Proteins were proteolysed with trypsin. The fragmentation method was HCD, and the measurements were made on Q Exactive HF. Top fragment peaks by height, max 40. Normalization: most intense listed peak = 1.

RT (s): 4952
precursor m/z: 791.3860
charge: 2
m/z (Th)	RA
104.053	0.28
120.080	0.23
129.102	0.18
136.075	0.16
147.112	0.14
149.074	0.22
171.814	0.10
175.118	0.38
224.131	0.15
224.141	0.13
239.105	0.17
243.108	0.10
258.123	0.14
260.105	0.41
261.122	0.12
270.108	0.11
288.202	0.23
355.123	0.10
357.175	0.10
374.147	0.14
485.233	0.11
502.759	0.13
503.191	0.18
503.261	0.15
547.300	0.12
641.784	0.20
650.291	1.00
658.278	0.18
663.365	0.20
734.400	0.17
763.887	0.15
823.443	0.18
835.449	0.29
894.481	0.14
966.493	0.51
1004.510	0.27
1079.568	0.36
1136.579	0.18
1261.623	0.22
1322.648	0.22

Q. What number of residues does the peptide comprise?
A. The peptide has 14 residues.

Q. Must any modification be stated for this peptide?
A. No, nothing to report.

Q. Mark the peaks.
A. 966.493: y9, 260.105: b2, 1079.568: y10, 835.449: y8, 104.053: imm(M), 1322.648: y12, 663.365: y6, 503.191: b4, 129.102: y1-H2O, 734.400: y7, 374.147: b3, 147.112: y1, 485.233: internal QNEL, 357.175: internal NEL

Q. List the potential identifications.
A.
* MQNELMTATNSLTK [99%]